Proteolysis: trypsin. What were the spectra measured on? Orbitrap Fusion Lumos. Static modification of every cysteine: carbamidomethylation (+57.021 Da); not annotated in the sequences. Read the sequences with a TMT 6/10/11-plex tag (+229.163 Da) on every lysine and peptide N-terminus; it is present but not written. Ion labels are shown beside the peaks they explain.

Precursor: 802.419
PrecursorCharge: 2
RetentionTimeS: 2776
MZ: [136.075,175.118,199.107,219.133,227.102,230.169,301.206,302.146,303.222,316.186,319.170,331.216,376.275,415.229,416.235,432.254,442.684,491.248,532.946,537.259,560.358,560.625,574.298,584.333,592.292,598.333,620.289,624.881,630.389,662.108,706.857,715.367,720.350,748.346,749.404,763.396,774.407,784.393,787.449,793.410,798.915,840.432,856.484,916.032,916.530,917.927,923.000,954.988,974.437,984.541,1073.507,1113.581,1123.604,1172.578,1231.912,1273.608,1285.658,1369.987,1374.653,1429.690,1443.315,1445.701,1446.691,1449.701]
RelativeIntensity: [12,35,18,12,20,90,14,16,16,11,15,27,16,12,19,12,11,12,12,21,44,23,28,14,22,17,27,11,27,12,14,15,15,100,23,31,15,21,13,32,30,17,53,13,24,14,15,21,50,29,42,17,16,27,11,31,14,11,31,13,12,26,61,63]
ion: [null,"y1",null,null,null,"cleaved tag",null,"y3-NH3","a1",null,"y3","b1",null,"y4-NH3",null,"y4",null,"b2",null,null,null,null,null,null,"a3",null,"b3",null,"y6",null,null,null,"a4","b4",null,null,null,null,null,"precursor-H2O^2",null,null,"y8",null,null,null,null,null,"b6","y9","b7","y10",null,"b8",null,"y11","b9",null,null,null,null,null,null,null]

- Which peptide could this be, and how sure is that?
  {"TCEQPEVVLGSR": "confident"}